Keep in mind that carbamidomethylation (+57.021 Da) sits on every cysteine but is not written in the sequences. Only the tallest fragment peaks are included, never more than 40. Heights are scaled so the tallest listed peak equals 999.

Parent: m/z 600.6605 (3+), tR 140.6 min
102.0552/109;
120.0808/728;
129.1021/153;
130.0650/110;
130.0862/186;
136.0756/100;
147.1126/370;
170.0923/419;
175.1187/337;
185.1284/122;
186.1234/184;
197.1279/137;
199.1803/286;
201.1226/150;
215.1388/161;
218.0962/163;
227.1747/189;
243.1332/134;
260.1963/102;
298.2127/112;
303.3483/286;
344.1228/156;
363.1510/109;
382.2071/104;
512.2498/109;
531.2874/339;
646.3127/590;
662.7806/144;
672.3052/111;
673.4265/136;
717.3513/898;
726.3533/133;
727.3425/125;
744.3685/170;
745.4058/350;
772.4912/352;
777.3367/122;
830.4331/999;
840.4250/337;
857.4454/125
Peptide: QGPVFTNLLLADEINR 99%
Mods: none; Formula: C80H130N22O25; Calculated monoisotopic mass: 1798.9577 Da; Error: +1.1 ppm; Backbone bonds with an ion: 8 of 15; Order not shown by the fragments: Q1-V4, F5-N7, E13-N15
Labelled peaks:
imm. E: 102.0552
imm. F: 120.0808
y1: 175.1187
internal LA: 185.1284
internal PV: 197.1279
internal LL-CO: 199.1803
internal EI-CO: 215.1388
internal LL: 227.1747
internal EI: 243.1332
internal LLA: 298.2127
b4: 382.2071
b5-NH3: 512.2498
y4: 531.2874
y5: 646.3127
y6: 717.3513
b7-H2O: 726.3533
b7-NH3: 727.3425
b7: 744.3685
y7: 830.4331
b8-NH3: 840.4250
b8: 857.4454

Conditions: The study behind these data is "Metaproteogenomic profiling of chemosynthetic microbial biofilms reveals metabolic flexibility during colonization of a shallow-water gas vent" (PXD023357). Sample details: organism: microbial mat metagenome (Epsilon- and Gammaproteobacteria); material: filamentous microbial biofilm; setting: shallow-water marine gas vent, about 3 m depth; extract: total protein, Laemmli buffer and urea, in-gel trypsin digest; method: label-free nanoLC-MS/MS, C18, Q Exactive HF, data-dependent acquisition. Protein digestion was performed with trypsin.